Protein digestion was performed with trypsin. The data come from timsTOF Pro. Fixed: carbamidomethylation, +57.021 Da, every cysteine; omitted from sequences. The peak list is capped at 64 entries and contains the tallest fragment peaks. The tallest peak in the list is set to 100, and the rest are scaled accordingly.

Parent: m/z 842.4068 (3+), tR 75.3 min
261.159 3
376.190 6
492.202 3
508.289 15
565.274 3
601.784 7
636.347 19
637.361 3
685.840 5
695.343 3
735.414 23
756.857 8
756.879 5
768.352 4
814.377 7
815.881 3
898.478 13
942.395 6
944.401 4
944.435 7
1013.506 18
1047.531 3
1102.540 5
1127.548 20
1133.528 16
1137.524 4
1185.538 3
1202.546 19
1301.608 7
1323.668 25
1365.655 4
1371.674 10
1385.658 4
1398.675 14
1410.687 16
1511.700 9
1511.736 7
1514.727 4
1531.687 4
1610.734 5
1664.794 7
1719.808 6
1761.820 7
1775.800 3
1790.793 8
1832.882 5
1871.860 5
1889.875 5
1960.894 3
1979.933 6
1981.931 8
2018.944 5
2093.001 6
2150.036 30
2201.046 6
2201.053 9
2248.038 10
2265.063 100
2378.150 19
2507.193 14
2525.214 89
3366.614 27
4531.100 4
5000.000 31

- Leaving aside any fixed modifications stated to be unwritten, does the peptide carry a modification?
  Yes, the peptide has oxidation on M6.

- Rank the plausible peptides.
  FIDGLM(+15.99)IHSGDPVNDYVQYAVR [0.99]

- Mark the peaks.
  261.159 -> b2, 376.190 -> b3, 508.289 -> y4, 601.784 -> b11^2, 636.347 -> y5, 735.414 -> y6, 756.857 -> b14^2, 814.377 -> b15^2, 898.478 -> y7, 1013.506 -> y8, 1127.548 -> y9, 1202.546 -> b11, 1323.668 -> y11, 1398.675 -> b13, 1719.808 -> y15, 1790.793 -> b16, 1832.882 -> y16, 1871.860 -> b17-H2O, 1889.875 -> b17, 1979.933 -> y17, 2093.001 -> y18, 2150.036 -> y19, 2201.053 -> y20-CH4SO, 2248.038 -> y20-NH3, 2265.063 -> y20, 2378.150 -> y21, 2525.214 -> parent

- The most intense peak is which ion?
  Ion y20 is the peak at m/z 2265.063: the last 20 residues (DGLMIHSGDPVNDYVQYAVR), charge 1+.

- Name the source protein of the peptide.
  40S ribosomal protein S3 (B3G4T1), residues 154 to 175.

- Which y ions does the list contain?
  y4, y5, y6, y7, y8, y9, y11, y15, y16, y17, y18, y19, y20 and y21.

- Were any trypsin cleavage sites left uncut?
  No site was missed.